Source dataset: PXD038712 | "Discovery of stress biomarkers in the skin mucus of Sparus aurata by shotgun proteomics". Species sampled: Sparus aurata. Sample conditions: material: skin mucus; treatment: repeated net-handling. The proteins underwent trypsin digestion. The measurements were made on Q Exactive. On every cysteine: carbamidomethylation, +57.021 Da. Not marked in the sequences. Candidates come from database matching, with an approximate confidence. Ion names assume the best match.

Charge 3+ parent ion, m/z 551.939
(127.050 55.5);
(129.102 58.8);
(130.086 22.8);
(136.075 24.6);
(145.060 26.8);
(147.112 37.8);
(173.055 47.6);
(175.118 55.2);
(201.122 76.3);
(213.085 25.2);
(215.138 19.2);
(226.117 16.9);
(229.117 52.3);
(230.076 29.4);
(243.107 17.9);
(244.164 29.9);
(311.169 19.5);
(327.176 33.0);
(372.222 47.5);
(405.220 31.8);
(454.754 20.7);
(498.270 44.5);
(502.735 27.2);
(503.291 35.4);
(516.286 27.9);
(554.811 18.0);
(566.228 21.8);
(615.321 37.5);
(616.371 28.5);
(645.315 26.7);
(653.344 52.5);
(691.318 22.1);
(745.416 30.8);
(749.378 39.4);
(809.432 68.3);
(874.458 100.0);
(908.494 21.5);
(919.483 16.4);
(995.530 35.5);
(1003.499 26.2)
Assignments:
175.12  y1 +R
516.29  y4 +NNI
653.34  y5 +H
327.18  y5 2+
809.43  y7 +GV
405.22  y7 2+
908.49  y8 +V
454.75  y8 2+
995.53  y9 +S
498.27  y9 2+
554.81  y10 2+ +L
173.06  b2 +GD
230.08  b3 +G
145.06  a2
Proposed peptide: GDGSDNLSVGVHNNIR
P(correct): 0.99
PTMs: none | Formula: C66H108N24O26 | Intensity explained: 36% | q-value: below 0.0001 | Protein match: Si:ch211-210b2.2 (LOC115569421, A0A671TIB5) | Protein's organism: Sparus aurata | Neutral mass: 1652.795 Da
Looks chimeric with: VEEEINTLR, 2+, precursor 551.79. Ions: b2 229.12, y4 503.29, y5 616.37, y6 745.42, y7 874.46, y8 1003.50